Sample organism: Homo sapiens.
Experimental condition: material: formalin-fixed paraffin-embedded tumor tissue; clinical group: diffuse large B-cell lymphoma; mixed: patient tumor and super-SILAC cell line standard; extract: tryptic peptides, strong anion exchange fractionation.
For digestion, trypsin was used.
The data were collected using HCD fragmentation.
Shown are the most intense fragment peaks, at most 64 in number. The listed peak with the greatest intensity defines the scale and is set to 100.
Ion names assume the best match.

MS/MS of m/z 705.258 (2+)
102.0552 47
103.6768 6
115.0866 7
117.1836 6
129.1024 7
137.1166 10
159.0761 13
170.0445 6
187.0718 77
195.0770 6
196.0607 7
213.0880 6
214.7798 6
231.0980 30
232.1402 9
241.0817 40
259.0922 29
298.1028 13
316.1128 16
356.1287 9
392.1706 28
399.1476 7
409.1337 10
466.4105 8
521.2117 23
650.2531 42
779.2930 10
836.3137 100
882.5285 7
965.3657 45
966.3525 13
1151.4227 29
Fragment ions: 232.1402 y2, 392.1706 y3, 521.2117 y4, 650.2531 y5, 779.2930 y6, 836.3137 y7, 965.3657 y8, 1151.4227 y10, 259.0922 b2, 316.1128 b3, 241.0817 b2-H2O, 298.1028 b3-H2O, 102.0552 a1, 231.0980 a2, 159.0761 int EG-CO, 187.0718 int EG
Peptide call: EEGEEGEEEC(cam)GR
Assignment confidence: secure
Mods: carbamidomethylation on C10
Chemical formula: C52H80N16O28S
Monoisotopic mass: 1408.5049 Da
Cleavages seen: 9 of 11
Protein: Nestin (NES, P48681)
Residues the ladder does not order: G11-R12